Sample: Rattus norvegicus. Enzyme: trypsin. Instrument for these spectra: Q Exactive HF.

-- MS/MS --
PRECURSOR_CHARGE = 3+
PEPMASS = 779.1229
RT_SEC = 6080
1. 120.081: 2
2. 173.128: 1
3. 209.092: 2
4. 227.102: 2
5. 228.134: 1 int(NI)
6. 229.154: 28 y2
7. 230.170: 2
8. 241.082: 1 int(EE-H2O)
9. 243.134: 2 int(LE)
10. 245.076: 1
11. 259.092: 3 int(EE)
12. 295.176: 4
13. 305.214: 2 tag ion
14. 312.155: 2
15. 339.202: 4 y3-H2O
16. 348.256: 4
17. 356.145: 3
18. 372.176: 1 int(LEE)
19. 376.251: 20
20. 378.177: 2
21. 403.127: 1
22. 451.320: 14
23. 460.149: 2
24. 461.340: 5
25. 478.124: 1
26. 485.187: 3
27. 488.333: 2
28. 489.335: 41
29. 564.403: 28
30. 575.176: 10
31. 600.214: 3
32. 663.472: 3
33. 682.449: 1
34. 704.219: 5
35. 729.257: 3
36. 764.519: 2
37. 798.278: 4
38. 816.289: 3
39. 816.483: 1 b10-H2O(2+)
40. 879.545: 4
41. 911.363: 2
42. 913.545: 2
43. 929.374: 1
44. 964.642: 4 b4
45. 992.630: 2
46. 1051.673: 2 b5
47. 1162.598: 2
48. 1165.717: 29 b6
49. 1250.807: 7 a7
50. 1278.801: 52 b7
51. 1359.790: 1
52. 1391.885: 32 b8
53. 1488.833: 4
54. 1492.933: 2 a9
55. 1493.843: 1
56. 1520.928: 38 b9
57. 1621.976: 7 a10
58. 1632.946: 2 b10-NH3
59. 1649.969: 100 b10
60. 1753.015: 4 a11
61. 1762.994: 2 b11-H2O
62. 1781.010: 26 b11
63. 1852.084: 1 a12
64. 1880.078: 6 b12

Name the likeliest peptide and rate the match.
[+304.2071]-K[+304.2071]GGISNILEEMVVQPL
Chance of being right: 99%
Not ruled out: none in contention

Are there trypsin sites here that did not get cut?
Missed cleavage count: 1; located after K1.

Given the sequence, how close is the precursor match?
The mass error is -0.4 ppm, as the calculated m/z is 779.1232.

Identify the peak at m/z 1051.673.
m/z 1051.673, ion b5, the first 5 residues (KGGIS), charge 1+.

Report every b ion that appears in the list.
b4, b5, b6, b7, b8, b9, b10, b11 and b12.